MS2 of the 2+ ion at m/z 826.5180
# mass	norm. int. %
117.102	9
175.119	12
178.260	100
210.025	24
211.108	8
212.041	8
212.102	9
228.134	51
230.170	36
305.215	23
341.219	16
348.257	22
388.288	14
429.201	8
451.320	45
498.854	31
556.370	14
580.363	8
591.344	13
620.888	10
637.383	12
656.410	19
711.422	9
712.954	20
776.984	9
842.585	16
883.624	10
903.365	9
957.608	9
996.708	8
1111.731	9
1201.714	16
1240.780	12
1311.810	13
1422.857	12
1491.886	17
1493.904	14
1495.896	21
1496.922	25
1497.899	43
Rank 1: VQLAEDLK[+304.2071]K[+304.2071]
Probability: 0.99
Modified residues: a TMTpro tag on K8 and a TMTpro tag on K9 | Chemical formula: C62[13C]14H132N14[15N]4O21 | Theoretical neutral mass: 1651.0166 Da | Error: +3.0 ppm | Matched intensity: 38% | Neutral mass: 1651.021 Da | Stretches of unproven order: none
Assignments: 211.108 -> b2-NH3, 228.134 -> b2, 305.215 -> tag ion, 341.219 -> b3, 429.201 -> LAED internal, 451.320 -> y1, 556.370 -> y4(2+), 620.888 -> y5(2+), 656.410 -> y6(2+), 712.954 -> y7(2+), 776.984 -> y8(2+), 883.624 -> y2, 996.708 -> y3, 1111.731 -> y4, 1201.714 -> b8, 1240.780 -> y5, 1311.810 -> y6

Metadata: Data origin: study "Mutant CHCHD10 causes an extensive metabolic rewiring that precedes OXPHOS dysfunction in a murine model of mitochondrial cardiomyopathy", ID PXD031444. The sample derives from Mus musculus. Sample conditions: material: heart. Protease used: trypsin. These are HCD spectra acquired on Orbitrap Fusion Lumos.